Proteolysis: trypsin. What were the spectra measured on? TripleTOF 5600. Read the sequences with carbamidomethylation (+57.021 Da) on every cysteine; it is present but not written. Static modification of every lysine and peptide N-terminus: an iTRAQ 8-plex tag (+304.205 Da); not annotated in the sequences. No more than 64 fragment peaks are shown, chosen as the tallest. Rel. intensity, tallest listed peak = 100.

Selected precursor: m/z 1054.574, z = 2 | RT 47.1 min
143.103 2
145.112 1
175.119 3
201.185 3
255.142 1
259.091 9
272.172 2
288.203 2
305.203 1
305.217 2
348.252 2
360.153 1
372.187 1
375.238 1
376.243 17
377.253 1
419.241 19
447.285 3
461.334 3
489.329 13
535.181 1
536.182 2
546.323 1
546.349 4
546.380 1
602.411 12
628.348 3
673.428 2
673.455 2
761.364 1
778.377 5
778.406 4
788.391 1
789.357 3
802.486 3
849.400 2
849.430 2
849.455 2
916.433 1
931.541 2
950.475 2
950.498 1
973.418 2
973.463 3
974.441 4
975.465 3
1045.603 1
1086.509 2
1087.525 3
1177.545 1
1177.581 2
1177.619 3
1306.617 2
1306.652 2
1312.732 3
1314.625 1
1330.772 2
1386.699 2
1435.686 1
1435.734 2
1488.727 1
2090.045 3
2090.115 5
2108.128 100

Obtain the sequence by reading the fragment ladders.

The precursor m/z of 1054.574 at charge 2+ translates to a neutral mass of 2107.133 Da.

y series, reading in from the C-terminus, initial value water plus a proton (19.018):
y1 175.119: +156.101 = R
y2 272.172: +97.053 = P
y3 419.241: +147.069 = F
y? 778.377: +359.136 = a stretch of undetermined residues
y? 849.430: +71.053 = A
y? 950.475: +101.045 = T
y? 1177.619: +227.144 = a gap that could be A + R, or L/I + N, or Q + V
y? 1306.652: +129.033 = E
y? 1435.686: +129.034 = E
MH+ - last y ion: 672.45 = a stretch of undetermined residues

The b ions, taken from the N-terminus, build up from a proton (1.007):
b1 376.243: +375.236 = A with the terminal +304.21
b2 489.329: +113.086 = L/I
b3 602.411: +113.082 = L/I
b4 673.455: +71.044 = A
b5 802.486: +129.031 = E
b6 931.541: +129.055 = E
b7 1045.603: +114.062 = N
b? 1330.772: +285.169 = a stretch of undetermined residues

b 1045.603 plus y 950.475 differs from the neutral mass plus two protons by 113.07 = L/I

The steps fix ALLAEENLTA<gap 359.136>FPR, where a mass stands for residues that they leave open. Mass does not tell L from I, so L stands for either.

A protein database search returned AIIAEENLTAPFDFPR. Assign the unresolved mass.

359.136 Da is PFD, whose residues add up to 359.148.
Total: 2107.126 Da calculated, 2107.133 Da from the precursor.

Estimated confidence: 99%
Fragment annotation:
mz,ion
175.12,y1+
255.14,y2-NH3+
272.17,y2+
348.25,a1+
360.15,internal PFD
376.24,b1+
419.24,y3+
461.33,a2+
489.33,b2+
602.41,b3+
673.46,b4+
761.36,y6-NH3+
778.38,y6+
802.49,b5+
849.43,y7+
931.54,b6+
950.48,y8+
1045.60,b7+
1177.62,y10+
1306.65,y11+
1312.73,b10-H2O+
1330.77,b10+
1435.69,y12+
1488.73,y13-H2O+
2108.13,parent+